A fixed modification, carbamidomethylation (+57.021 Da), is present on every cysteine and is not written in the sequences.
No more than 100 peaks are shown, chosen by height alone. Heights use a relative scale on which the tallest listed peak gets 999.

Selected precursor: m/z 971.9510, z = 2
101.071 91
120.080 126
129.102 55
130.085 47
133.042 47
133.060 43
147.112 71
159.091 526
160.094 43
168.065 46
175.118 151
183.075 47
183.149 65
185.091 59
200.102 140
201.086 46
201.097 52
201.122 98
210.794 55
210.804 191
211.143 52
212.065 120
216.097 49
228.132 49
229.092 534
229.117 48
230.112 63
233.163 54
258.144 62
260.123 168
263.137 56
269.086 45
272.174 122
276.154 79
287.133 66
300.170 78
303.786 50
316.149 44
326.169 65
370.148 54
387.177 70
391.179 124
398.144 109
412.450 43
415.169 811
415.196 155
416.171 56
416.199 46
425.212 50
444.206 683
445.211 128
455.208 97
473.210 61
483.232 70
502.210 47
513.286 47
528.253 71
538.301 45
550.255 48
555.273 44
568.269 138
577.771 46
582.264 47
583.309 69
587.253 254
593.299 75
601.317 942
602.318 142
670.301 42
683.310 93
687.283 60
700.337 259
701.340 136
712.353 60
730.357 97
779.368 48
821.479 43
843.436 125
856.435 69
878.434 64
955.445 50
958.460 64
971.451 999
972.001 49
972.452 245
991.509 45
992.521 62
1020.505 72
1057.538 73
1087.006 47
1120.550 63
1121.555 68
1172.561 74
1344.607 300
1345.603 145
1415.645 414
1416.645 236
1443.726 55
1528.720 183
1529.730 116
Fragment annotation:
- y1, 147.112
- y2, 276.154
- y3, 391.179
- y5, 601.317
- y6, 730.357
- y7, 843.436
- y8, 958.460
- y9, 1057.538
- y10, 1172.561
- y12, 1344.607
- y13, 1415.645
- y14, 1528.720
- b2, 229.092
- b3, 415.169
- b4, 528.253
- y1-H2O, 129.102
- y1-NH3, 130.085
- y2-H2O, 258.144
- y5-H2O, 583.309
- y6-H2O, 712.353
- b2-NH3, 212.065
- b3-NH3, 398.144
- b5-NH3, 582.264
- a2, 201.097
- a3, 387.177
- int PI-CO, 183.149
- int DL-CO, 201.122
- int PI, 211.143
- int DL, 229.117
- int WI-CO, 272.174
- int WI, 300.170
- int PID, 326.169
- int DLEP, 455.208
- W immonium, 159.091
- W immonium isotope, 160.094
- b3 isotope, 416.171
- y5 isotope, 602.318
- y12 isotope, 1345.603
- y13 isotope, 1416.645
- y14 isotope, 1529.730
Proposed peptide: NNWIAGDDVDLEPIDEK
Match probability: 0.99
Modifications: none; Chemical formula: C84H127N21O32; Theoretical neutral mass: 1941.8956 Da; Explained intensity: 51%; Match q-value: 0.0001; Source protein: Lipoxygenase homology domain-containing protein 1-like (LOC116308302, A0A6P8J4E4); Protein positions: 1043-1059; Measured neutral mass: 1941.887 Da; Specificity: one end was not made by the enzyme

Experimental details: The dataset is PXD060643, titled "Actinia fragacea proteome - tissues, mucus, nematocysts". Species of origin: Actinia fragacea. Recorded for this sample: extract: SDT buffer protein extract, trypsin digest. Digested with trypsin. Recorded with HCD fragmentation (instrument: Q Exactive HF).